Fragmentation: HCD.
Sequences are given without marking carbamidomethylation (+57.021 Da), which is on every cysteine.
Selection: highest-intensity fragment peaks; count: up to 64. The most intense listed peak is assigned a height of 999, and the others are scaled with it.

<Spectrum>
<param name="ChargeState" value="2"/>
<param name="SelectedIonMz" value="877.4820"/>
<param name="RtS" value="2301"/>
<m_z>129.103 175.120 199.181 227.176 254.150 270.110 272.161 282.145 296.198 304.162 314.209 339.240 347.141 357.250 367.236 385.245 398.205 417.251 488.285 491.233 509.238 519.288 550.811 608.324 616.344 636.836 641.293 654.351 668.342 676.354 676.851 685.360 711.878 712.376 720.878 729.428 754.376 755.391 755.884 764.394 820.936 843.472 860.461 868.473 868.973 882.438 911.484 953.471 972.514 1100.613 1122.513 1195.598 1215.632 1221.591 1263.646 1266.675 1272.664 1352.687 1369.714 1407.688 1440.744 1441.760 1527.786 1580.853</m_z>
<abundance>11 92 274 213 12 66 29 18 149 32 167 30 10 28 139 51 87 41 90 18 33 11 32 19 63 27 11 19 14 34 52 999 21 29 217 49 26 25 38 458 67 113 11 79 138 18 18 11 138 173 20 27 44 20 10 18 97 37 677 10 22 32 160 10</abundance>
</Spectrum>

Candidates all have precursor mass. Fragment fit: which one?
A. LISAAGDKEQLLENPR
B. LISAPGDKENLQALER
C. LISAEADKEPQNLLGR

Select B (LISAPGDKENLQALER).

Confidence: 0.99
Marked peaks:
| m/z | ion |
|---|---|
| 175.12 | y1 |
| 199.18 | a2 |
| 227.18 | b2 |
| 254.15 | int(ISA-H2O) |
| 270.11 | int(PGD) |
| 272.16 | int(ISA) |
| 296.20 | b3-H2O |
| 304.16 | y2 |
| 314.21 | b3 |
| 357.25 | a4 |
| 367.24 | b4-H2O |
| 385.25 | b4 |
| 398.21 | int(PGDK) |
| 417.25 | y3 |
| 488.29 | y4 |
| 550.81 | y9++ |
| 608.32 | y10++ |
| 616.34 | y5 |
| 636.84 | y11++ |
| 641.29 | int(PGDKEN) |
| 654.35 | b7 |
| 676.35 | y12-H2O++ |
| 676.85 | y12-NH3++ |
| 685.36 | y12++ |
| 711.88 | y13-H2O++ |
| 712.38 | y13-H2O++ iso1 |
| 720.88 | y13++ |
| 729.43 | y6 |
| 755.39 | y14-H2O++ |
| 755.88 | y14-NH3++ |
| 764.39 | y14++ |
| 820.94 | y15++ |
| 843.47 | y7 |
| 868.47 | precursor-H2O++ |
| 868.97 | precursor-NH3++ |
| 911.48 | b9 |
| 972.51 | y8 |
| 1100.61 | y9 |
| 1215.63 | y10 |
| 1266.68 | b12 |
| 1272.66 | y11 |
| 1352.69 | y12-NH3 |
| 1369.71 | y12 |
| 1440.74 | y13 |
| 1527.79 | y14 |